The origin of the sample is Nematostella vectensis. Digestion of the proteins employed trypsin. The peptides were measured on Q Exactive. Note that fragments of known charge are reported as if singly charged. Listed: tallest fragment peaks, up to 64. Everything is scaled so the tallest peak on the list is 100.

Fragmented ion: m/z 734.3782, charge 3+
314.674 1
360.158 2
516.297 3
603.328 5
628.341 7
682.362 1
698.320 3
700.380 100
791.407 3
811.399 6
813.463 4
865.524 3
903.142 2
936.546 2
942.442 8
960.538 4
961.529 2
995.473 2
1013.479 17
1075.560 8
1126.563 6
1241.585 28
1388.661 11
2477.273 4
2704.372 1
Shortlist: {"C[+39.9949]SKPLELMAIDFLPSMLPR": 0.70}
Marked peaks: 516.30 is y4, 603.33 is y5 +S, 700.38 is y6 +P, 813.46 is y7 +L, 960.54 is y8 +F, 1075.56 is y9 +D, 698.32 is b6, 811.40 is b7 +L, 942.44 is b8 +M, 1013.48 is b9 +A, 1126.56 is b10 +I, 1241.59 is b11 +D, 1388.66 is b12 +F, 682.36 is y6-18, 995.47 is b9-18